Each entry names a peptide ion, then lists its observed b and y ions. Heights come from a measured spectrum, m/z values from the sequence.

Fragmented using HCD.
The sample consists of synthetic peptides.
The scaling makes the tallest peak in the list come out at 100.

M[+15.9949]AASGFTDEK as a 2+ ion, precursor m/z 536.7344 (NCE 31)
Mz=147.11; y=11; id=y1
Mz=219.08; y=80; id=b2
Mz=276.16; y=33; id=y2
Mz=290.12; y=33; id=b3
Mz=320.15; y=1; id=y5^2+
Mz=377.15; y=4; id=b4
Mz=391.18; y=12; id=y3
Mz=392.18; y=2; id=y7^2+
Mz=434.17; y=1; id=b5
Mz=492.23; y=21; id=y4
Mz=581.24; y=2; id=b6
Mz=639.30; y=14; id=y5
Mz=696.32; y=36; id=y6
Mz=783.35; y=96; id=y7
Mz=797.31; y=2; id=b8
Mz=854.39; y=100; id=y8
Mz=925.43; y=28; id=y9

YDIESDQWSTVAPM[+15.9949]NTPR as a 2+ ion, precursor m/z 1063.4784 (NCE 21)
Mz=175.12; y=1; id=y1
Mz=272.17; y=11; id=y2
Mz=279.10; y=1; id=b2
Mz=373.22; y=4; id=y3
Mz=392.18; y=2; id=b3
Mz=487.26; y=3; id=y4
Mz=521.22; y=5; id=b4
Mz=608.26; y=2; id=b5
Mz=634.30; y=2; id=y5
Mz=723.28; y=6; id=b6
Mz=731.35; y=100; id=y6
Mz=802.39; y=94; id=y7
Mz=851.34; y=9; id=b7
Mz=867.89; y=5; id=y15^2+
Mz=901.46; y=14; id=y8
Mz=924.43; y=4; id=y16^2+
Mz=1002.50; y=14; id=y9
Mz=1037.42; y=19; id=b8
Mz=1089.54; y=31; id=y10
Mz=1124.45; y=6; id=b9
Mz=1225.50; y=5; id=b10
Mz=1275.61; y=16; id=y11
Mz=1324.57; y=22; id=b11
Mz=1395.61; y=28; id=b12
Mz=1403.67; y=5; id=y12
Mz=1518.70; y=4; id=y13
Mz=1605.73; y=5; id=y14
Mz=1734.78; y=1; id=y15
Mz=1854.79; y=2; id=b16

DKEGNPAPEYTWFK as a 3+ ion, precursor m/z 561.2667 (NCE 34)
Mz=147.11; y=12; id=y1
Mz=187.09; y=1; id=b3^2+
Mz=244.13; y=5; id=b2
Mz=272.62; y=7; id=b5^2+
Mz=294.18; y=8; id=y2
Mz=321.15; y=23; id=b6^2+
Mz=356.67; y=2; id=b7^2+
Mz=373.17; y=2; id=b3
Mz=480.26; y=10; id=y3
Mz=485.74; y=21; id=y7^2+
Mz=544.24; y=100; id=b5
Mz=581.31; y=6; id=y4
Mz=641.29; y=1; id=b6
Mz=712.33; y=5; id=b7
Mz=744.37; y=8; id=y5
Mz=873.41; y=4; id=y6
Mz=970.47; y=34; id=y7
Mz=1041.50; y=1; id=y8

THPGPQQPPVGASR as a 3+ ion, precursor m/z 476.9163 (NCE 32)
Mz=175.12; y=7; id=y1
Mz=239.11; y=20; id=b2
Mz=245.62; y=4; id=b5^2+
Mz=262.15; y=2; id=y2
Mz=293.67; y=18; id=y6^2+
Mz=309.65; y=19; id=b6^2+
Mz=342.20; y=100; id=y7^2+
Mz=373.68; y=10; id=b7^2+
Mz=390.21; y=22; id=y4
Mz=393.19; y=16; id=b4
Mz=422.21; y=4; id=b8^2+
Mz=489.28; y=9; id=y5
Mz=490.24; y=2; id=b5
Mz=586.33; y=67; id=y6
Mz=595.82; y=8; id=y12^2+
Mz=618.30; y=26; id=b6
Mz=683.38; y=96; id=y7
Mz=746.36; y=29; id=b7
Mz=811.44; y=4; id=y8

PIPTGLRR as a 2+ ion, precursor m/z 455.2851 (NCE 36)
Mz=175.12; y=48; id=y1
Mz=211.14; y=13; id=b2
Mz=301.69; y=2; id=y5^2+
Mz=350.22; y=100; id=y6^2+
Mz=406.76; y=7; id=y7^2+
Mz=501.33; y=5; id=y4
Mz=602.37; y=9; id=y5
Mz=699.43; y=47; id=y6

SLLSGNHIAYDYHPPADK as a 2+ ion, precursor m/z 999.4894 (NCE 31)
Mz=147.11; y=1; id=y1
Mz=201.12; y=10; id=b2
Mz=262.14; y=3; id=y2
Mz=314.21; y=3; id=b3
Mz=333.18; y=2; id=y3
Mz=401.24; y=1; id=b4
Mz=430.23; y=18; id=y4
Mz=527.28; y=100; id=y5
Mz=572.30; y=1; id=b6
Mz=664.34; y=7; id=y6
Mz=709.36; y=19; id=b7
Mz=713.84; y=3; id=y12^2+
Mz=736.35; y=2; id=b13^2+
Mz=770.86; y=1; id=y13^2+
Mz=784.88; y=1; id=b14^2+
Mz=799.37; y=2; id=y14^2+
Mz=822.45; y=13; id=b8
Mz=827.40; y=8; id=y7
Mz=842.89; y=4; id=y15^2+
Mz=868.92; y=1; id=b16^2+
Mz=893.48; y=8; id=b9
Mz=899.43; y=3; id=y16^2+
Mz=926.44; y=3; id=b17^2+
Mz=942.43; y=4; id=y8
Mz=955.97; y=1; id=y17^2+
Mz=1056.55; y=5; id=b10
Mz=1105.49; y=6; id=y9
Mz=1171.57; y=12; id=b11
Mz=1176.53; y=16; id=y10
Mz=1289.62; y=7; id=y11
Mz=1334.64; y=9; id=b12
Mz=1426.68; y=5; id=y12
Mz=1471.70; y=16; id=b13
Mz=1540.72; y=1; id=y13
Mz=1597.74; y=2; id=y14
Mz=1684.77; y=2; id=y15

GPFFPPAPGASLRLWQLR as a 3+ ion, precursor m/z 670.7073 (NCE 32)
Mz=155.08; y=11; id=b2
Mz=175.12; y=3; id=y1
Mz=288.20; y=1; id=y2
Mz=302.15; y=16; id=b3
Mz=449.22; y=3; id=b4
Mz=546.27; y=1; id=b5
Mz=600.35; y=1; id=y10^2+
Mz=602.34; y=1; id=y4
Mz=648.88; y=5; id=y11^2+
Mz=684.40; y=2; id=y12^2+
Mz=715.42; y=1; id=y5
Mz=732.93; y=23; id=y13^2+
Mz=781.45; y=100; id=y14^2+
Mz=854.99; y=11; id=y15^2+
Mz=928.52; y=4; id=y16^2+
Mz=1296.75; y=1; id=y11